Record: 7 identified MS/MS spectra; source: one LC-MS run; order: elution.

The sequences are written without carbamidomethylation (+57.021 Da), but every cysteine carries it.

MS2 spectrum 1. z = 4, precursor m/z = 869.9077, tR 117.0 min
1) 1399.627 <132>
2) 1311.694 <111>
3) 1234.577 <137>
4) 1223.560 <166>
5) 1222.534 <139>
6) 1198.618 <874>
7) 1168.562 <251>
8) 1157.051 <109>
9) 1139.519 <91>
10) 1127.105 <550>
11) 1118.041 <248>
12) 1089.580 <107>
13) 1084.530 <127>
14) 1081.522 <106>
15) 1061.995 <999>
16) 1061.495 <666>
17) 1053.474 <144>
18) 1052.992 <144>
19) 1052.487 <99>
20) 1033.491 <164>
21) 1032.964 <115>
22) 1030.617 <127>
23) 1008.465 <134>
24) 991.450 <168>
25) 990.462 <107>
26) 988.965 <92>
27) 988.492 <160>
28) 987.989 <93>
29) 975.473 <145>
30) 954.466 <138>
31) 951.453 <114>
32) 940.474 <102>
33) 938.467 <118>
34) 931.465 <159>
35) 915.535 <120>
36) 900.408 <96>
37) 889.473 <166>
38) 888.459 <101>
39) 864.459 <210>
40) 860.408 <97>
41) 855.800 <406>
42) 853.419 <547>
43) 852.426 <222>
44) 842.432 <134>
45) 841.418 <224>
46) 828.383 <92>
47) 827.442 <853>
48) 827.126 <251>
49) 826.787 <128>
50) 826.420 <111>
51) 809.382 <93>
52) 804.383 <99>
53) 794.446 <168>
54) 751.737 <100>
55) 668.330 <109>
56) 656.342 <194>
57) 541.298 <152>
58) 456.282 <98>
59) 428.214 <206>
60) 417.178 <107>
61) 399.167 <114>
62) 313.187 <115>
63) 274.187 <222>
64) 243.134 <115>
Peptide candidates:
- IGNSGESLSYMTLGDTLQAHWEAIEDHESGVK picked at isotope +2 | 90%
Modifications: none
Calculated mass: 3473.6045 Da
Intensity explained: 31%
Taxon: Nematostella vectensis
Order taken from the database: I1-Y10, G14-D15, T16-Q18, A19-E22, A23-I24, E25-D26, H27-K32
Peak identities:
313.187 LQA internal
656.342 y6
804.383 y14++
828.383 b9-NH3
900.408 y8
975.473 y17++
990.462 b10-H2O
991.450 b10-NH3
1008.465 b10
1052.487 y19-H2O++
1052.992 y19-NH3++
1061.495 y19++
1061.995 y19++ 13C
1084.530 y10
1118.041 y20++
1139.519 b11
1168.562 y21++
1222.534 b12-H2O

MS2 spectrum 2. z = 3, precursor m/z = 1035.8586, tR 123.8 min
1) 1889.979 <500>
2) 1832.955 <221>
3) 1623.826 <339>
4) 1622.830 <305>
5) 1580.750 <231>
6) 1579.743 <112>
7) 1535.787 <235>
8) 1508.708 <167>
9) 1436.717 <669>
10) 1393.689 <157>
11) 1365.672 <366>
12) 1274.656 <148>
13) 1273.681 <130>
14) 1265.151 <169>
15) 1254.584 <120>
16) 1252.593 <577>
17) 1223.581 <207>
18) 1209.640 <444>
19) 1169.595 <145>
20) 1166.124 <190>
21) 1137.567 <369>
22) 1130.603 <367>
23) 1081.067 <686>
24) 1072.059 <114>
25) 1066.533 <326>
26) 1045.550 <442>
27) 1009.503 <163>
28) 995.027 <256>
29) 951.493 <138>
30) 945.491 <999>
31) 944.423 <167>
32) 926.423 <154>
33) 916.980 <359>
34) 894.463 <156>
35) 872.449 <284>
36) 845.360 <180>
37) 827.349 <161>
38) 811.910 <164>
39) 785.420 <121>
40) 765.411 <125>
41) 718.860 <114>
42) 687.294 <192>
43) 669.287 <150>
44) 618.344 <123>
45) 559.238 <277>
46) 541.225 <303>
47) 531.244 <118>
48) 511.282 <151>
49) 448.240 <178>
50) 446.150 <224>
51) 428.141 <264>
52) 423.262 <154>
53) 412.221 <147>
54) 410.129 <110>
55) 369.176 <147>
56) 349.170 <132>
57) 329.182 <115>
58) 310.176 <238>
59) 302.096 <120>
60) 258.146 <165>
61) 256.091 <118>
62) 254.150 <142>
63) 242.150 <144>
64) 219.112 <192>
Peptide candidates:
- GSEGDLQSAVATVGPISVAIDAGHSSFQLYK picked at isotope +1 | 99%
Modifications: none
Calculated mass: 3103.5462 Da
Intensity explained: 82%
Taxon: Nematostella vectensis
Order taken from the database: G1-D5, P15-I16, S26-Q28, Y30-K31
Peak identities:
242.150 LQ internal
254.150 VGP internal
256.091 b3-H2O
258.146 SAV internal
302.096 EGD internal
310.176 y2
329.182 LQS internal
423.262 y3
428.141 b5-H2O
446.150 b5
531.244 a6
541.225 b6-H2O
559.238 b6
669.287 b7-H2O
687.294 b7
718.860 y13++
785.420 y6
811.910 y15++
827.349 b9-H2O
845.360 b9
872.449 y7
916.980 y17++
926.423 b10-H2O
944.423 b10
945.491 y18++
995.027 y19++
1009.503 y8
1045.550 y20++
1066.533 y9
1072.059 y21-H2O++
1081.067 y21++
1130.603 y22++
1137.567 y10
1166.124 y23++
1209.640 y24++
1252.593 y11
1254.584 b14-H2O
1265.151 y25-NH3++
1273.681 y25++
1365.672 y12
1436.717 y13
1535.787 y14
1622.830 y15
1623.826 y15 13C
1832.955 y17
1889.979 y18

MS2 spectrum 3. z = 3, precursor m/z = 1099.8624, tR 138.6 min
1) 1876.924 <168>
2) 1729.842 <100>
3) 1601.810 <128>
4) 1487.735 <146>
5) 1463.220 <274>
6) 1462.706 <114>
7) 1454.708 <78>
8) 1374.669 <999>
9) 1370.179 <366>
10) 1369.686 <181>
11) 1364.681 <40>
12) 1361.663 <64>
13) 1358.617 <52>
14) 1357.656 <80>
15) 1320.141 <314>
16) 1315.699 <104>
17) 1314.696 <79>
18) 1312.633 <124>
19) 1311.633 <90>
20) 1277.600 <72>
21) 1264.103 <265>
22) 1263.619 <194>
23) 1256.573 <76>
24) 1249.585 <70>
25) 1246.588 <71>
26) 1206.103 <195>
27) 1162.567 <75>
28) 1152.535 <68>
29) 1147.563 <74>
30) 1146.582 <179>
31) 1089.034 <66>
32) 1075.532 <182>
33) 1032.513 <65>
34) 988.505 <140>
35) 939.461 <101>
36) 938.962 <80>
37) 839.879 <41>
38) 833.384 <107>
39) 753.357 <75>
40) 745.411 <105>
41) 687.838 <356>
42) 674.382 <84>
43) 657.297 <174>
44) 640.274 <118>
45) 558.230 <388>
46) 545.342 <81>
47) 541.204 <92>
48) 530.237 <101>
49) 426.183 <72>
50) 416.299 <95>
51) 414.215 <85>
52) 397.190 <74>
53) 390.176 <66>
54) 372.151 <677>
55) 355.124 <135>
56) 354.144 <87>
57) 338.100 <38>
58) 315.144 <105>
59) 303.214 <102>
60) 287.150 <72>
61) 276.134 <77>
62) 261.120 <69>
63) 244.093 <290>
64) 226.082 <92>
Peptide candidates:
- NEQWVLDSFNSVFQNLPMASNEAEEIRK picked at isotope +2 | 99%
Modifications: none
Calculated mass: 3294.5615 Da
Intensity explained: 83%
Taxon: Nematostella vectensis
Order taken from the database: N1-E2, N10-V12, N21-E22, R27-K28
Peak identities:
226.082 b2-H2O
244.093 b2
276.134 FQ internal
287.150 QW-CO internal
303.214 y2
315.144 QW internal
354.144 b3-H2O
355.124 b3-NH3
372.151 b3
390.176 FQN internal
414.215 QWV internal
416.299 y3
530.237 a4
541.204 b4-NH3
545.342 y4
558.230 b4
640.274 b5-NH3
657.297 b5
674.382 y5
687.838 y12++
745.411 y6
753.357 b6-NH3
938.962 y16++
939.461 y16++ 13C
988.505 y8
1075.532 y9
1089.034 y19++
1146.582 y10
1162.567 y20++
1206.103 y21++
1263.619 y22++
1277.600 y11
1311.633 y23-NH3++
1320.141 y23++
1357.656 y12-NH3
1369.686 y24++
1370.179 y24++ 13C
1374.669 y12
1462.706 y25++
1463.220 y25++ 13C
1487.735 y13
1601.810 y14
1729.842 y15
1876.924 y16

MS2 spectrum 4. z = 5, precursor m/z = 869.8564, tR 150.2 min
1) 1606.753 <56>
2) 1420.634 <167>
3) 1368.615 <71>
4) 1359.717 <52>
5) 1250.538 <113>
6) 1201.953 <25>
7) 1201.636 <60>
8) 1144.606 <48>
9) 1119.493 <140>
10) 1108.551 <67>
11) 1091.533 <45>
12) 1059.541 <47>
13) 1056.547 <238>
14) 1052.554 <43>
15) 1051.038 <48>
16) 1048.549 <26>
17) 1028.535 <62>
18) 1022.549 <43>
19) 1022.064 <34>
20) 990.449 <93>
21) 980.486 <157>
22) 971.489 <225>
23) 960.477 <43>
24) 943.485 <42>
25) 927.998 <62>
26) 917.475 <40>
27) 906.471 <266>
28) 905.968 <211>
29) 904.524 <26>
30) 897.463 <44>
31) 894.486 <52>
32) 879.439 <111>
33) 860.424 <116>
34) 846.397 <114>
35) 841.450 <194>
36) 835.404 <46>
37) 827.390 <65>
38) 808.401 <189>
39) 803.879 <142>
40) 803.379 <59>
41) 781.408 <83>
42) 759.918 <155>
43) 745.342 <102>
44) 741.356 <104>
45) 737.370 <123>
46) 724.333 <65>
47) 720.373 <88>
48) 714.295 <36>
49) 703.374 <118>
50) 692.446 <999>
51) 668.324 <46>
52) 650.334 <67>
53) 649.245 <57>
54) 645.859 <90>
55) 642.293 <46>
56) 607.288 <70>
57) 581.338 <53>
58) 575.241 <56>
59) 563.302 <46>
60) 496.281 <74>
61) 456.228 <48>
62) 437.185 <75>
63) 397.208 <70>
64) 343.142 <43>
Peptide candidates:
- MNPIGEVPTLIIDGHTLTQSIGIMEYLDETRPDPPLLPR picked at isotope +3 | 90%
Modifications: none
Calculated mass: 4341.2389 Da
Intensity explained: 50%
Taxon: Nematostella vectensis
Order taken from the database: M1-P3, G5-E6, P8-L10, I11-S20, T30-R31, P32-D33, P34-R39
Peak identities:
343.142 b3
397.208 PIGE internal
456.228 b4
581.338 y10++
642.293 b6
645.859 y11++
692.446 y6
703.374 y12++
724.333 b7-NH3
741.356 b7
759.918 y13++
841.450 y14++
897.463 y15-NH3++
904.524 y8
905.968 y15++
906.471 y15++ 13C
943.485 b18-NH3++
971.489 y16++
1051.038 b20-NH3++
1052.554 b10
1056.547 y18++
1059.541 b20++
1144.606 b22++

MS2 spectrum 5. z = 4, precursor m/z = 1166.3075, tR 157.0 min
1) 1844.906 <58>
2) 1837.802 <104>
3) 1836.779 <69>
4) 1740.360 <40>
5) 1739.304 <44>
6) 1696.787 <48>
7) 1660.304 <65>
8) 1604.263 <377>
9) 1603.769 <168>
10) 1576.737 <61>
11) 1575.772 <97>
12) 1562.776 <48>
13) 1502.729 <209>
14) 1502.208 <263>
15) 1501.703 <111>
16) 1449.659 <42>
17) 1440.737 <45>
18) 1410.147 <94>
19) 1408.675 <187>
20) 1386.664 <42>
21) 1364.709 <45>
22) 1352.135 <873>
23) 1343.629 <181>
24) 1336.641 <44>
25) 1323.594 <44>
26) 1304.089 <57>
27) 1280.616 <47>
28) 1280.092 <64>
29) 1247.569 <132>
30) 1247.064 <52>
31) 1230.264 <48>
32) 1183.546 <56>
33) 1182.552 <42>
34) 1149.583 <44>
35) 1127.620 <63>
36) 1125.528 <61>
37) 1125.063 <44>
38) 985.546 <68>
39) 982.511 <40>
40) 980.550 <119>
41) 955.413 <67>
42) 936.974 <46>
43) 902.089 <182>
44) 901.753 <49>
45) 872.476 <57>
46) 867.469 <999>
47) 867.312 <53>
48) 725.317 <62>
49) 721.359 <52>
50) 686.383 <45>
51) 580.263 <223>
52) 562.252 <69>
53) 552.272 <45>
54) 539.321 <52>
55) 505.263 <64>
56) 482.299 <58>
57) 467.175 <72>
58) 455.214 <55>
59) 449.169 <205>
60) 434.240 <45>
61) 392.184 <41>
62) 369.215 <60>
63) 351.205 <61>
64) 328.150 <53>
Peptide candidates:
- DSTYLYTEPISAIGFWIPLEDCTTENGCLWFIPGSHKVDK picked at isotope +2 | 90%
Modifications: only the fixed ones
Calculated mass: 4659.1978 Da
Intensity explained: 73%
Taxon: Nematostella vectensis
Order taken from the database: D1-Y4, Y6-I10, S11-A12, G14-F15, P18-L19, D21-W30, P33-K40
Peak identities:
328.150 TEP internal
369.215 PISA internal
434.240 y8++
449.169 b4-H2O
455.214 PLED internal
467.175 b4
482.299 PISAI internal
539.321 PISAIG internal
562.252 b5-H2O
580.263 b5
725.317 b6-H2O
867.469 y8
901.753 y23+++
902.089 y23+++ 13C
955.413 b8-H2O
980.550 y9
1127.620 y10
1182.552 y20++
1183.546 b10
1247.064 y21++
1247.569 y21++ 13C
1323.594 b12-H2O
1343.629 y23-NH3++
1352.135 y23++
1408.675 y24++
1501.703 y25++
1502.208 y25++ 13C
1603.769 y27++
1604.263 y27++ 13C
1660.304 y28++
1739.304 y30++
1844.906 b16

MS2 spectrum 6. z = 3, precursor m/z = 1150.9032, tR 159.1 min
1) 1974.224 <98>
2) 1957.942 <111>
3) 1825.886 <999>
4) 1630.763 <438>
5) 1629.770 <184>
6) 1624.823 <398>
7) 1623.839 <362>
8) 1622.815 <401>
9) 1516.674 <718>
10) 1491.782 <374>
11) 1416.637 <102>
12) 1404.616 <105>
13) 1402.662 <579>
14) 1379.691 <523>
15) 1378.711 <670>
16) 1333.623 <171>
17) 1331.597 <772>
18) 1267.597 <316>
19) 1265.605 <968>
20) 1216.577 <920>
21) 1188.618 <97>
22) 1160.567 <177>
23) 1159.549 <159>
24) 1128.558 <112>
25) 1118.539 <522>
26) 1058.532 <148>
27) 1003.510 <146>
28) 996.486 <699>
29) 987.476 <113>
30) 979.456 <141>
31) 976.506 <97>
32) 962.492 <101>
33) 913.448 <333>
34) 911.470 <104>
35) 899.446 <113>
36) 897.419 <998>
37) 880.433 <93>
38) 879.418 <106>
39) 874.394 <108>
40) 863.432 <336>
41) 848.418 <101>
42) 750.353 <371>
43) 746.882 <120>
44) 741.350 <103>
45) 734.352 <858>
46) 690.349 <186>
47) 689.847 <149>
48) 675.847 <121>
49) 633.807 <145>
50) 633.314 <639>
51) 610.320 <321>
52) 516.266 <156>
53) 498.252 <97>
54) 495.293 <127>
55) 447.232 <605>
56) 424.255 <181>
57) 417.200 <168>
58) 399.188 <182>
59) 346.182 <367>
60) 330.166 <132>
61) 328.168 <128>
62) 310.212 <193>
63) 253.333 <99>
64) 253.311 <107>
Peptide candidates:
- SVTEVLDKMDFIIMPVLNADGYVYTWTGNR picked at isotope +3 | 99%
Modifications: none
Calculated mass: 3446.6890 Da
Intensity explained: 75%
Taxon: Nematostella vectensis
Order taken from the database: S1-E4, L6-M9, P15-V16, G28-R30
Peak identities:
310.212 PVL internal
328.168 MPV internal
330.166 VTE internal
346.182 y3
399.188 b4-H2O
417.200 b4
424.255 PVLN internal
447.232 y4
495.293 PVLNA internal
498.252 b5-H2O
516.266 b5
610.320 PVLNAD internal
633.314 y5
689.847 b12++
690.349 b12++ 13C
734.352 y6
879.418 y7-H2O
897.419 y7
913.448 y16++
979.456 y8-NH3
996.486 y8
1003.510 b9
1118.539 b10
1159.549 y9
1216.577 y10
1265.605 b11
1331.597 y11
1378.711 b12
1402.662 y12
1491.782 b13
1516.674 y13
1622.815 b14
1629.770 y14
1630.763 y14 13C
1825.886 y16

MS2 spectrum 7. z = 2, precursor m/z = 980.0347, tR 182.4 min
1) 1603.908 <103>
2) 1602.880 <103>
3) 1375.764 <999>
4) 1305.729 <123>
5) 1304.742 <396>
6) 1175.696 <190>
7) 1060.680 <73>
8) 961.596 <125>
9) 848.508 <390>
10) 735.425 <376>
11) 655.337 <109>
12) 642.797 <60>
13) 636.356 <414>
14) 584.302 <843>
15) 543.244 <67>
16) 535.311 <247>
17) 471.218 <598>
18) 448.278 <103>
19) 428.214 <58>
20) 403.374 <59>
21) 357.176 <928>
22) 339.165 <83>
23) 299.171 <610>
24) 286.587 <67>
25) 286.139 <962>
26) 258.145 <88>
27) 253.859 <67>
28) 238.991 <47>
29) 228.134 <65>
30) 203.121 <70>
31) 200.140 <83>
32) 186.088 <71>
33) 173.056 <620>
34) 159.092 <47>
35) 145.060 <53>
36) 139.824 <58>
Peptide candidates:
- [+43.0058]-ELANIAEDVIIVTSSLTK | 90%
Modifications: carbamylation on the N-terminus
Calculated mass: 1958.0572 Da
Intensity explained: 93%
Taxon: Nematostella vectensis
Order taken from the database: S15-K18
Peak identities:
145.060 a1
173.056 b1
186.088 AN internal
200.140 NI-CO internal
228.134 NI internal
258.145 a2
286.139 b2
299.171 LAN internal
339.165 b3-H2O
357.176 b3
428.214 NIAE internal
448.278 y4
471.218 b4
535.311 y5
584.302 b5
636.356 y6
655.337 b6
735.425 y7
848.508 y8
961.596 y9
1060.680 y10
1175.696 y11
1304.742 y12
1305.729 b12-H2O
1375.764 y13
1602.880 y15

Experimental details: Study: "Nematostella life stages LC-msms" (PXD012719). The biological material was derived from Nematostella vectensis. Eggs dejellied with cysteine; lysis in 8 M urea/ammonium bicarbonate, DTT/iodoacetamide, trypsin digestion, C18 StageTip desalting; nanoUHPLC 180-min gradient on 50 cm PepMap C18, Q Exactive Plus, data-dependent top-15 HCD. Protease: trypsin. The spectra were recorded with HCD fragmentation.